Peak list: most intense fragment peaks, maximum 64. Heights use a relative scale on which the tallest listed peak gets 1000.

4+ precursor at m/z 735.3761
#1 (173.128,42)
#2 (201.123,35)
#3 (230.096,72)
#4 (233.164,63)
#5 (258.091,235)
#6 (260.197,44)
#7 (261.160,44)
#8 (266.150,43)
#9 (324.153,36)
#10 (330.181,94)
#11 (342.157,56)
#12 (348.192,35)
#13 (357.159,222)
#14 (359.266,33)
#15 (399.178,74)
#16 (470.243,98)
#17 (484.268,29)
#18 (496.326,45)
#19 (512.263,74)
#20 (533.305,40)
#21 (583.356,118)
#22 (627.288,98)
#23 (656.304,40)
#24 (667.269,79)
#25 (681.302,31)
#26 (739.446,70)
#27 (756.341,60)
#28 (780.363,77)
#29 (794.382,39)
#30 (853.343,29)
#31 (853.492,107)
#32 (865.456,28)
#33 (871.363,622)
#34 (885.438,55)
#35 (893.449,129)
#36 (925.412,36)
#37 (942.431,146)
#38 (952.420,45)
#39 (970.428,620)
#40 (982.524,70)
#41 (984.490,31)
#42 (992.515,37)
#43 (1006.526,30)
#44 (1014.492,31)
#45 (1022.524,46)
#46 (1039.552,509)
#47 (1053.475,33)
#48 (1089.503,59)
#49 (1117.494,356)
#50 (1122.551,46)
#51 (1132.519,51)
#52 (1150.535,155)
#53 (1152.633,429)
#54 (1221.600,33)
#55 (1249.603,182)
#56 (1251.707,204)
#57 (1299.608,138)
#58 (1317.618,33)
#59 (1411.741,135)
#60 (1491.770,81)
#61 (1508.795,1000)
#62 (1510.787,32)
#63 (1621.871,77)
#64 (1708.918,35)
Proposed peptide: GFHGIDEDVFLSLPC(cam)VLGENGVSHVIK (0.99)
PTMs: carbamidomethylation on C15
Theoretical neutral mass: 2937.4695 Da
Share of listed intensity explained: 84%
Bond coverage: 22 of 26
Residues the ladder does not order: G1-H3, G21-V22, I26-K27
Annotated peaks:
#1 (173.128,42) (internal LS-28)
#2 (201.123,35) (internal LS)
#3 (230.096,72) (internal PC(cam)-28)
#4 (233.164,63) (internal FL-28)
#5 (258.091,235) (internal PC(cam))
#6 (260.197,44) (y2)
#7 (261.160,44) (internal FL)
#8 (266.150,43) (unassigned)
#9 (324.153,36) (unassigned)
#10 (330.181,94) (internal FLS-18)
#11 (342.157,56) (b3)
#12 (348.192,35) (internal FLS)
#13 (357.159,222) (internal PC(cam)V)
#14 (359.266,33) (y3)
#15 (399.178,74) (b4)
#16 (470.243,98) (internal LPC(cam)V)
#17 (484.268,29) (a5)
#18 (496.326,45) (y4)
#19 (512.263,74) (b5)
#20 (533.305,40) (unassigned)
#21 (583.356,118) (y5)
#22 (627.288,98) (b6)
#23 (656.304,40) (internal PC(cam)VLGE)
#24 (667.269,79) (unassigned)
#25 (681.302,31) (unassigned)
#26 (739.446,70) (y7)
#27 (756.341,60) (b7)
#28 (780.363,77) (unassigned)
#29 (794.382,39) (unassigned)
#30 (853.343,29) (b8-18)
#31 (853.492,107) (y8)
#32 (865.456,28) (unassigned)
#33 (871.363,622) (b8)
#34 (885.438,55) (unassigned)
#35 (893.449,129) (unassigned)
#36 (925.412,36) (unassigned)
#37 (942.431,146) (a9)
#38 (952.420,45) (b9-18)
#39 (970.428,620) (b9)
#40 (982.524,70) (y9)
#41 (984.490,31) (unassigned)
#42 (992.515,37) (unassigned)
#43 (1006.526,30) (unassigned)
#44 (1014.492,31) (unassigned)
#45 (1022.524,46) (y10-17)
#46 (1039.552,509) (y10)
#47 (1053.475,33) (unassigned)
#48 (1089.503,59) (a10)
#49 (1117.494,356) (b10)
#50 (1122.551,46) (unassigned)
#51 (1132.519,51) (unassigned)
#52 (1150.535,155) (unassigned)
#53 (1152.633,429) (y11)
#54 (1221.600,33) (unassigned)
#55 (1249.603,182) (unassigned)
#56 (1251.707,204) (y12)
#57 (1299.608,138) (b12-18)
#58 (1317.618,33) (b12)
#59 (1411.741,135) (y13)
#60 (1491.770,81) (y14-17)
#61 (1508.795,1000) (y14)
#62 (1510.787,32) (unassigned)
#63 (1621.871,77) (y15)
#64 (1708.918,35) (y16)

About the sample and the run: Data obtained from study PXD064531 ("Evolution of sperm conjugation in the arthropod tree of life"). Digestion protease: trypsin. Source instrument: Orbitrap Fusion Lumos.